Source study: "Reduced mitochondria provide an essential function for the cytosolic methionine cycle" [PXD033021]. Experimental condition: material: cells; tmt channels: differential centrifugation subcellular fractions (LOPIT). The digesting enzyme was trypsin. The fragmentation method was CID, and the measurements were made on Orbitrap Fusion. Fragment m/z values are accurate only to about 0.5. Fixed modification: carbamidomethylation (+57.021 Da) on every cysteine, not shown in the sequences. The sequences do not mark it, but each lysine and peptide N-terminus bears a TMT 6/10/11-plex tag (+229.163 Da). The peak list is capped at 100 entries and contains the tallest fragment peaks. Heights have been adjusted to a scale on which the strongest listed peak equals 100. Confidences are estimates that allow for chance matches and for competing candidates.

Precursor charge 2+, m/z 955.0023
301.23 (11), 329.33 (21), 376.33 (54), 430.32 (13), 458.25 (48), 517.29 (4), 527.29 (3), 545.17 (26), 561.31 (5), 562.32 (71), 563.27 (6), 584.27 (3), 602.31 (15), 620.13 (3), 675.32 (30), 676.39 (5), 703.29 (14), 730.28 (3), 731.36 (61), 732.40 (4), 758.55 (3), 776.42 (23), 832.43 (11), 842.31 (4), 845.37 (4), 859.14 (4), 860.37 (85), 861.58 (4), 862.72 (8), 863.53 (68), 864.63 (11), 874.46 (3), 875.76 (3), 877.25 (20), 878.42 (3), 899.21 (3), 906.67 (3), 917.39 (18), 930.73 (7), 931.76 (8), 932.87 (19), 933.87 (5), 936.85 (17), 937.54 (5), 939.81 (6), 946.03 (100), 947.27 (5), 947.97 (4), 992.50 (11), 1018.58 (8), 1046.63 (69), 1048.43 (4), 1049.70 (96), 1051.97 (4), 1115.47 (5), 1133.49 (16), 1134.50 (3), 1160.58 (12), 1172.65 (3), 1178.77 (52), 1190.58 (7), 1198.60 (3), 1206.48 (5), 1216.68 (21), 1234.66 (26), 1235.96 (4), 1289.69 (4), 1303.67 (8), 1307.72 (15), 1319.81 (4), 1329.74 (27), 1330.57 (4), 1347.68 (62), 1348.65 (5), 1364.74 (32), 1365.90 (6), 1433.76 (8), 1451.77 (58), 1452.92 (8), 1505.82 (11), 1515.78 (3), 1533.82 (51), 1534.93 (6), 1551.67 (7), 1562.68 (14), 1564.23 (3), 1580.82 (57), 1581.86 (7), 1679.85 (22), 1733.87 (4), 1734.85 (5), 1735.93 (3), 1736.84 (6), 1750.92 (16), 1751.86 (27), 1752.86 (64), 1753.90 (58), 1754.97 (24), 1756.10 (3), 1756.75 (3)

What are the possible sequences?
VESGEEGESTLWK [0.99]

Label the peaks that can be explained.
376.33 is y1 | 562.32 is y2 | 675.32 is y3 | 776.42 is y4 | 863.53 is y5 | 992.50 is y6 | 1049.70 is y7 | 1178.77 is y8 | 1307.72 is y9 | 1364.74 is y10 | 1451.77 is y11 | 1580.82 is y12 | 329.33 is b1 | 458.25 is b2 | 545.17 is b3 | 602.31 is b4 | 731.36 is b5 | 860.37 is b6 | 917.39 is b7 | 1046.63 is b8 | 1133.49 is b9 | 1234.66 is b10 | 1347.68 is b11 | 1533.82 is b12 | 758.55 is y4-H2O | 1160.58 is y8-H2O | 1289.69 is y9-H2O | 1433.76 is y11-H2O | 1562.68 is y12-H2O | 527.29 is b3-H2O | 584.27 is b4-H2O | 842.31 is b6-H2O | 1115.47 is b9-H2O | 1216.68 is b10-H2O | 1329.74 is b11-H2O | 1515.78 is b12-H2O | 301.23 is a1 | 430.32 is a2 | 517.29 is a3 | 703.29 is a5 | 832.43 is a6 | 1018.58 is a8 | 1505.82 is a12 | 946.03 is prec-H2O^2+ | 563.27 is y2 13C | 676.39 is y3 13C | 732.40 is b5 13C | 864.63 is y5 13C | 1134.50 is b9 13C | 1330.57 is b11-H2O 13C | 1348.65 is b11 13C | 1365.90 is y10 13C | 1452.92 is y11 13C | 1534.93 is b12 13C | 1581.86 is y12 13C

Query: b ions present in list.
b1, b2, b3, b4, b5, b6, b7, b8, b9, b10, b11 and b12.

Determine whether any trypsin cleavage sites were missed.
No site was missed.

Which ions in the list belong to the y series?
y1, y2, y3, y4, y5, y6, y7, y8, y9, y10, y11 and y12.